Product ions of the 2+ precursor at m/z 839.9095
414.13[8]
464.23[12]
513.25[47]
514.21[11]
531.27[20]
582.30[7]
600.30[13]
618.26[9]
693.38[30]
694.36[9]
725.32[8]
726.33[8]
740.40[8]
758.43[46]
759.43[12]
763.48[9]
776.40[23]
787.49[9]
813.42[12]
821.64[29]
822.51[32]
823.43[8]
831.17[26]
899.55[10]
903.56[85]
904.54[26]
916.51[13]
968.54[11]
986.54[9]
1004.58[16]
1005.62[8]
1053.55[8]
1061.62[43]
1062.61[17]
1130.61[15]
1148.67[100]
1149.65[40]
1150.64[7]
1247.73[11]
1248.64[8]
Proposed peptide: N(+0.98)SQTVSGTPITQTESK
Assignment confidence: tentative, 60%
Competing matches: NSQ(+0.98)TVSGTPITQTESK - doubtful, 30%
These differ only in where the modification sits.
Protein match: Transcription regulatory protein SNF2 (SNF2, P22082) | Protein's organism: Saccharomyces cerevisiae
Peak assignments (first sequence):
- 464.23: y4
- 693.38: y6 +TQ
- 903.56: y8 +PI
- 1004.58: y9 +T
- 1061.62: y10 +G
- 1148.67: y11 +S
- 1247.73: y12 +V
- 531.27: b5
- 618.26: b6 +S
- 776.40: b8 +GT
- 986.54: b10 +PI
- 1130.61: y11-H2O
- 414.13: b4-H2O
- 513.25: b5-H2O
- 600.30: b6-H2O
- 758.43: b8-H2O
- 968.54: b10-H2O
- 831.17: parent-H2O++
- 694.36: y6 M+1
- 759.43: b8-H2O M+1
- 904.54: y8 M+1
- 1005.62: y9 M+1
- 1062.61: y10 M+1
- 1149.65: y11 M+1
- 1248.64: y12 M+1

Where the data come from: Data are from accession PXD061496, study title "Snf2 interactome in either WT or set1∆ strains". The origin of the sample is Saccharomyces cerevisiae. Recorded for this sample: material: Snf2-GFP affinity purification; extract: GFP nanobody pull-down, in-gel trypsin digest. Digested with trypsin. Acquisition instrument: Orbitrap Fusion. Low-resolution MS/MS; allow 0.5 m/z on fragment masses.